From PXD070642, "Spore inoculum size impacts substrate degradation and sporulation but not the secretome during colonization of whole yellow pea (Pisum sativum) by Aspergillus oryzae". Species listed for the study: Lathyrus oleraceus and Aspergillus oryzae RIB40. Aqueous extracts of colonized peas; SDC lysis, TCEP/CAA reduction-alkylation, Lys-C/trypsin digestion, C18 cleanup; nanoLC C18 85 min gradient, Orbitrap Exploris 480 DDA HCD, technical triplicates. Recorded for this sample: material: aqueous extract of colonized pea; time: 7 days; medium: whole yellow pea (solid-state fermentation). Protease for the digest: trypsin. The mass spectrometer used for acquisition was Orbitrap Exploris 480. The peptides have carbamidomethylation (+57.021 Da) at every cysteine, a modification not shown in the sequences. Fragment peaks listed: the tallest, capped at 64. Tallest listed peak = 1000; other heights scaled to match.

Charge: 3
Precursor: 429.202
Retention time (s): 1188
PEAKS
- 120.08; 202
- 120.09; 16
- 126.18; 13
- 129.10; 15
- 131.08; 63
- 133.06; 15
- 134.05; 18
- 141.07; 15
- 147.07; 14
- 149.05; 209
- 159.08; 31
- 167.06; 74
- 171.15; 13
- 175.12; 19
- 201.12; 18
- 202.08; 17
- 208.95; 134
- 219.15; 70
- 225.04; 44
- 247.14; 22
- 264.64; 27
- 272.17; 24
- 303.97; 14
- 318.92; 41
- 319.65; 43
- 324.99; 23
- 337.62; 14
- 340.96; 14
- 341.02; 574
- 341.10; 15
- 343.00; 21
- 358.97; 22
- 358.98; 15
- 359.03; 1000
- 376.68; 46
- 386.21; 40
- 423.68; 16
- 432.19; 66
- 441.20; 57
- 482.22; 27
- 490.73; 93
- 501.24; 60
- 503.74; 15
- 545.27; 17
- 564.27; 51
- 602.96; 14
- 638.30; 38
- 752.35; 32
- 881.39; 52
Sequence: GTFVENHDNPR, 0.99
Molecular formula: C54H80N18O19
Calculated monoisotopic mass: 1284.5847 Da
Intensity explained: 27%
Bond coverage: 9 of 10
Peptide ends: one end was not made by the enzyme
Peak identities: 120.08 is Imm-F, 490.73 is y8^2, 432.19 is y7-18^2, 131.08 is a2, 501.24 is y4, 441.20 is y7^2, 881.39 is y7, 564.27 is y9^2, 376.68 is y6^2, 319.65 is y5^2, 386.21 is y3, 638.30 is y5, 752.35 is y6, 159.08 is b2, 482.22 is y8-17^2, 272.17 is y2, 175.12 is y1, 141.07 is b2-18